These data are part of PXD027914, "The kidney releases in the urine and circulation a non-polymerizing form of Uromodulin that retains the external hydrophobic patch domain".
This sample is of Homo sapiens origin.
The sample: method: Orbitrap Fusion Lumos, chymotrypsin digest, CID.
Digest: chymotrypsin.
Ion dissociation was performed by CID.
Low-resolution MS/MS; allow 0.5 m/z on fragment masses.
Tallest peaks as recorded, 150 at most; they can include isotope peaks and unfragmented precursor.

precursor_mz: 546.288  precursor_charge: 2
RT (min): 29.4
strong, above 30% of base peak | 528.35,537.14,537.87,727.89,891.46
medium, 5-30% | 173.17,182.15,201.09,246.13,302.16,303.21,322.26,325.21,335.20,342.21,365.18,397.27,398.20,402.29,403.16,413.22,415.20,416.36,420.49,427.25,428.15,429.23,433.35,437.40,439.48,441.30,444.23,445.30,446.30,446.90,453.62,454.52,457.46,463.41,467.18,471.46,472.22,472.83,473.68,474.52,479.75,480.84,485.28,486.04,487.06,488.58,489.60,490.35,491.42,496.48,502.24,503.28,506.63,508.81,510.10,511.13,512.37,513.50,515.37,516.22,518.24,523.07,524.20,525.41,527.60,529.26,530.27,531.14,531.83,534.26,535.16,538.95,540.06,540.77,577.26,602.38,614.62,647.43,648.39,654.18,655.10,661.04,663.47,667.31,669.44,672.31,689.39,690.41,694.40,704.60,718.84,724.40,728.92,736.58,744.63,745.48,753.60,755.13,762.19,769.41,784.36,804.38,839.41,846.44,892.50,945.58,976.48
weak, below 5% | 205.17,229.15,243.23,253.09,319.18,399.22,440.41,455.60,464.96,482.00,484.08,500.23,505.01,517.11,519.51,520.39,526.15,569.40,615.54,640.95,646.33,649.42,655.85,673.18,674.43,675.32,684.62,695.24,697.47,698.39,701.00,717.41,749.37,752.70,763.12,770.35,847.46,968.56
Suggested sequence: SISDSSIRVQ, probability 99%
Modifications: none | Share of listed intensity explained: 23% | Bonds covered: 8 of 9 | Source protein: Lipopolysaccharide-binding protein (LBP, P18428) | Location: 104-113 | Species: Homo sapiens | Neutral mass: 1090.561 Da | Order not shown by the fragments: S1-I2
Matched peaks: 246.13 [y2]; 402.29 [y3]; 515.37 [y4]; 602.38 [y5]; 689.39 [y6]; 804.38 [y7]; 891.46 [y8]; 446.30 [y8++]; 201.09 [b2]; 403.16 [b4]; 577.26 [b6]; 846.44 [b8]; 945.58 [b9]; 229.15 [y2-NH3]; 472.22 [b5-H2O]; 672.31 [b7-H2O]; 173.17 [a2]; 537.14 [precursor-H2O++]; 516.22 [y4 iso1]; 673.18 [b7-H2O iso1]; 847.46 [b8 iso1]; 892.50 [y8 iso1]